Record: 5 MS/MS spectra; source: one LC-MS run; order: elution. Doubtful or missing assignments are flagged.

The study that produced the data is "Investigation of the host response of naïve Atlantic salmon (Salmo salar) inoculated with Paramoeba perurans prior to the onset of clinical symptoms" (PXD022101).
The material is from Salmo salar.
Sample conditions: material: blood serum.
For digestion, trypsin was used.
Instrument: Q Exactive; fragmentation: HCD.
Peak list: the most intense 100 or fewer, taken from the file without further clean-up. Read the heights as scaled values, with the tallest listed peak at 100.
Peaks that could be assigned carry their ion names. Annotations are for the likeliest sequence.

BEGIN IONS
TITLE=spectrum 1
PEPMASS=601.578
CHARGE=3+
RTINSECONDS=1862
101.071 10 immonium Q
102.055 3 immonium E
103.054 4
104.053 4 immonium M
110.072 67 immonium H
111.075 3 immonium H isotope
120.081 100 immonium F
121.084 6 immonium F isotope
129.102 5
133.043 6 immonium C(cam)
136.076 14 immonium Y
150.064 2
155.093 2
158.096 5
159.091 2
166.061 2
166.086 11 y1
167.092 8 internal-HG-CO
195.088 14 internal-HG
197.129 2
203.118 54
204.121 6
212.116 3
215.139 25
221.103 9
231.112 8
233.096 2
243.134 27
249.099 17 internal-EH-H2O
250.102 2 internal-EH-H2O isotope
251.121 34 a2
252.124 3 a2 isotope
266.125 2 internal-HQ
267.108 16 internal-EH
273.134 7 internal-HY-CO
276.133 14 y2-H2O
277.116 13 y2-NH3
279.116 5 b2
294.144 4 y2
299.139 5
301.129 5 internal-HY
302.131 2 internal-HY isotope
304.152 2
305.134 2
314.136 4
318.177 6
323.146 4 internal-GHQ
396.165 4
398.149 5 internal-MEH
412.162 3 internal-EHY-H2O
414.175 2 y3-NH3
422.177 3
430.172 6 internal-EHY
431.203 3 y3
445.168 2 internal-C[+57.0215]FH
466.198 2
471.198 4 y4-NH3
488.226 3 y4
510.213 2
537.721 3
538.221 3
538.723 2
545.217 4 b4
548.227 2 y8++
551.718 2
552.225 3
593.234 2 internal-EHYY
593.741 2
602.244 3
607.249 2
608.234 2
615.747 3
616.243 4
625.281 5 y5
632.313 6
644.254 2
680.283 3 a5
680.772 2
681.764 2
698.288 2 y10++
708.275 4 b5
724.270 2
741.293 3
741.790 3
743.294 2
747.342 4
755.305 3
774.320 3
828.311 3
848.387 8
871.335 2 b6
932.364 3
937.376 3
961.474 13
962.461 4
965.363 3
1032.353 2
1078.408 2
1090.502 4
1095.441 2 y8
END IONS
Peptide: FMEHYYC[+57.0215]FHGHQF
Estimated confidence: confident
Other candidates: n/a
Theoretical neutral mass: 1801.7130 Da
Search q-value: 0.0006
Protein match: Hemopexin (hpxa, A0A1S3PQV6)
Residues: 207-219
Taxon: Salmo salar
Specificity: one end was not made by the enzyme

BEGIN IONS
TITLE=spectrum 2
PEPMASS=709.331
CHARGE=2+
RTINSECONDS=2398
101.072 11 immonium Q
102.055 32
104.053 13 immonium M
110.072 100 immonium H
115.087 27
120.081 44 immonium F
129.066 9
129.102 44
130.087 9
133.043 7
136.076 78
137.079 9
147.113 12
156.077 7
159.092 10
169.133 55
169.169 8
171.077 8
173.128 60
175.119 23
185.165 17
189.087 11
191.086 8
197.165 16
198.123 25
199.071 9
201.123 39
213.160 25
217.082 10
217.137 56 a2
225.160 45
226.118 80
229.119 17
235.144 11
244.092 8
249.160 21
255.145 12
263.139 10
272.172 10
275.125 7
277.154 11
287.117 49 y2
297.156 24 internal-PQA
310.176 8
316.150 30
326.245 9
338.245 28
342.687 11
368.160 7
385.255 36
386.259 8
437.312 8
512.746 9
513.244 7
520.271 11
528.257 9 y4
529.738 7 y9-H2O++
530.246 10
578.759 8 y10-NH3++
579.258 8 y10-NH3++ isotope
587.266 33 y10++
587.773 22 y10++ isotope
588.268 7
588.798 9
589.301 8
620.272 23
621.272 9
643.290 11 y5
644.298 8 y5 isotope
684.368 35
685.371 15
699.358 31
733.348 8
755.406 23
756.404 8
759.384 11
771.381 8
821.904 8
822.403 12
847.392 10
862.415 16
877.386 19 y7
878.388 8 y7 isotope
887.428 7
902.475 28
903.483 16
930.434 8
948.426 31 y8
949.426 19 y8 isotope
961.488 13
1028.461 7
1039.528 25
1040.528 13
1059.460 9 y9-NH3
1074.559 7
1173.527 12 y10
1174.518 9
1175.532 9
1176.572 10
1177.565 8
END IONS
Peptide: IMPQASFDQLHM
Estimated confidence: fairly confident
Other candidates: n/a
Theoretical neutral mass: 1416.6530 Da
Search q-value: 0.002
Specificity: one end was not made by the enzyme

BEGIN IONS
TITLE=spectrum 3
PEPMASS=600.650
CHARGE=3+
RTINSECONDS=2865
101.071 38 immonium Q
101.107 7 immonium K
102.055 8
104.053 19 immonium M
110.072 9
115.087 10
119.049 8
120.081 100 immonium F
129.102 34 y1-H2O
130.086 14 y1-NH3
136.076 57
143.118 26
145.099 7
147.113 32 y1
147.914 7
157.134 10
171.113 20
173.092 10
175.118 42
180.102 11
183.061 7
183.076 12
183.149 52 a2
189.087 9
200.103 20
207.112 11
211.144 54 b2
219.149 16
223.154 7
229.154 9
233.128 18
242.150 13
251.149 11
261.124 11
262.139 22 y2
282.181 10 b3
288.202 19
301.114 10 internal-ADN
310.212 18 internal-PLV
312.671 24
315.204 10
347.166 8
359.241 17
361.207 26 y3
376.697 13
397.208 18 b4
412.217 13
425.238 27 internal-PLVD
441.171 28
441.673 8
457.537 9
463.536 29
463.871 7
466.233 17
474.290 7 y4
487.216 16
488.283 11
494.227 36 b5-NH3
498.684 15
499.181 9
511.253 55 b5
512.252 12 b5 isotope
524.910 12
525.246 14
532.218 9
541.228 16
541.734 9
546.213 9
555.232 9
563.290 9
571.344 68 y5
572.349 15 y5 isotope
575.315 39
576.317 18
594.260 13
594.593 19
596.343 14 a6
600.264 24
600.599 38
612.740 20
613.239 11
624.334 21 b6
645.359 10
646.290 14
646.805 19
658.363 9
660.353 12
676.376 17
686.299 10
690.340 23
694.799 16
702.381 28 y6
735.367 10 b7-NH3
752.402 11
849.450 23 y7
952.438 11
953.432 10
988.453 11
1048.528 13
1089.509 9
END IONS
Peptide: PIADNLQAQFMPLVDK
Estimated confidence: confident
Other candidates: n/a
Theoretical neutral mass: 1798.9288 Da
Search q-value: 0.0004
Protein match: Type-4 ice-structuring protein LS-12 (AFP4, B5XDA4)
Residues: 96-111
Taxon: Salmo salar

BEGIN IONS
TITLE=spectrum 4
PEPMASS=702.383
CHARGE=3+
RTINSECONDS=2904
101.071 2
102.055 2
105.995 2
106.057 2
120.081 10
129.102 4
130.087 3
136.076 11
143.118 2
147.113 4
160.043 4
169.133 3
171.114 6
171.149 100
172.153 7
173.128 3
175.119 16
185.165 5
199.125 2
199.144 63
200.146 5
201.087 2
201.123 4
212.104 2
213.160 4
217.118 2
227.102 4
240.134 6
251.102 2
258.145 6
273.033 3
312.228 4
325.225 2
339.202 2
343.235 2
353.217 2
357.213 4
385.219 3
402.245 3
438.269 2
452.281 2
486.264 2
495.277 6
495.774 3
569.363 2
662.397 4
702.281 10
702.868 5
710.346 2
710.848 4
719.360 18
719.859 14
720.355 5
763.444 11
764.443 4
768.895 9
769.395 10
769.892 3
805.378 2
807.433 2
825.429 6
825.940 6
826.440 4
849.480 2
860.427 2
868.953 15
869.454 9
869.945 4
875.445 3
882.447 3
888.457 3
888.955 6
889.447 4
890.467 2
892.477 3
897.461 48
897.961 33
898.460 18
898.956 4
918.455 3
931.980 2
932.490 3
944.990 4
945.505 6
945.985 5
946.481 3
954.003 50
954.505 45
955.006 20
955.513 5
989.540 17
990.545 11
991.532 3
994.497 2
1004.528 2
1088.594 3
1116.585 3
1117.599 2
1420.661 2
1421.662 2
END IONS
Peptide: not identified

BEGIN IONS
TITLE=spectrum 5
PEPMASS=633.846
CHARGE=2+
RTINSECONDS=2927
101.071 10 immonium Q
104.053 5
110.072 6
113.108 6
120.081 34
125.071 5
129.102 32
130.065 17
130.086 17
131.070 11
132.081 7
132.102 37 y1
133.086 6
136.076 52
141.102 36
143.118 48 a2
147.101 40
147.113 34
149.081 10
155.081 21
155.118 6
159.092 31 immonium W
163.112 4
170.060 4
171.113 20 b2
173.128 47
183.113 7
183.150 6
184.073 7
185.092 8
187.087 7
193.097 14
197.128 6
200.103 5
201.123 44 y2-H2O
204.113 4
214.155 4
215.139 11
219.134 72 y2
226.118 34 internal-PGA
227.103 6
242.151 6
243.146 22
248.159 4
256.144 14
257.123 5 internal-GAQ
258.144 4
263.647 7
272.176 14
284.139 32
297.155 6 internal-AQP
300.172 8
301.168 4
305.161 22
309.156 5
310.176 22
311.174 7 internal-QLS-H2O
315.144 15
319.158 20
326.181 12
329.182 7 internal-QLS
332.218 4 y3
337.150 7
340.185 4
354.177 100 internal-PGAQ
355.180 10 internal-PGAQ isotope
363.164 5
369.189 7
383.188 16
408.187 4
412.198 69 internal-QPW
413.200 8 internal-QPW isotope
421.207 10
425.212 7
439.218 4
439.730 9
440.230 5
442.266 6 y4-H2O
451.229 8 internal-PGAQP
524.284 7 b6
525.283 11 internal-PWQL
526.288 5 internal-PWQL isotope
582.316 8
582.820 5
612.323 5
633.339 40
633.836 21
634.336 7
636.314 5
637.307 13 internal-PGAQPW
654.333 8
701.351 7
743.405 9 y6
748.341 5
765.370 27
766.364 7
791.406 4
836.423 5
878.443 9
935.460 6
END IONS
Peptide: AVPGAQPWQLSL
Estimated confidence: confident
Other candidates: n/a
Theoretical neutral mass: 1265.6768 Da
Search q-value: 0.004
Protein match: trypsin (habp2, A0A1S3N3C0)
Residues: 386-397
Taxon: Salmo salar
Specificity: one end was not made by the enzyme